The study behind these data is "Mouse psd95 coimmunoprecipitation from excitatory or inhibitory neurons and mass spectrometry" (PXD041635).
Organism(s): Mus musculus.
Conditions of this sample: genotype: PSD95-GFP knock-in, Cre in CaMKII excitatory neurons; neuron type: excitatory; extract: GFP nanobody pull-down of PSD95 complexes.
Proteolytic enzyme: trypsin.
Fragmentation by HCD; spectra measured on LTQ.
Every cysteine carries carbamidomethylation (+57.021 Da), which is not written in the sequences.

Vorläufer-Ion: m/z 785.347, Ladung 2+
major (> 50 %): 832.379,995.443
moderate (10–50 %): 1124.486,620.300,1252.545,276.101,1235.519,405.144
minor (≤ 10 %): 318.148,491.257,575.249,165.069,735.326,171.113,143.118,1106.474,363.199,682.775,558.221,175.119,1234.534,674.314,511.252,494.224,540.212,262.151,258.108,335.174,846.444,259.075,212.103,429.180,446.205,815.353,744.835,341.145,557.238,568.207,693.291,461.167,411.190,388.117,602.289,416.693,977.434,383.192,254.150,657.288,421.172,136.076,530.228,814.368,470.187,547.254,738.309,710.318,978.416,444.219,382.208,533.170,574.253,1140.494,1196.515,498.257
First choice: GLM(ox)QEYPDEQTSR 0.99
Share of listed intensity explained: 87%
Bond coverage: 11 of 12
Protein: Ras/Rap GTPase-activating protein SynGAP (Syngap1, F6SEU4)
Neutral mass: 1568.679 Da
Residues the ladder does not order: G1-L2
Fragment assignments: 136.076 immonium Y; 143.118 a2; 171.113 b2; 175.119 y1; 254.150 b3-CH4SO; 258.108 internal QE; 262.151 y2; 276.101 internal M(ox)Q; 318.148 b3; 363.199 y3; 382.208 b4-CH4SO; 405.144 internal M(ox)QE; 416.693 y7^2; 421.172 internal QEY; 429.180 b4-NH3; 446.205 b4; 470.187 internal PDEQ; 491.257 y4; 511.252 b5-CH4SO; 547.254 a5; 557.238 b5-H2O; 558.221 b5-NH3; 568.207 internal M(ox)QEY; 575.249 b5; 602.289 y5-H2O; 620.300 y5; 674.314 b6-CH4SO; 710.318 a6; 735.326 y6; 738.309 b6; 814.368 y7-H2O; 815.353 y7-NH3; 832.379 y7; 977.434 y8-H2O; 978.416 y8-NH3; 995.443 y8; 1106.474 y9-H2O; 1124.486 y9; 1234.534 y10-H2O; 1235.519 y10-NH3; 1252.545 y10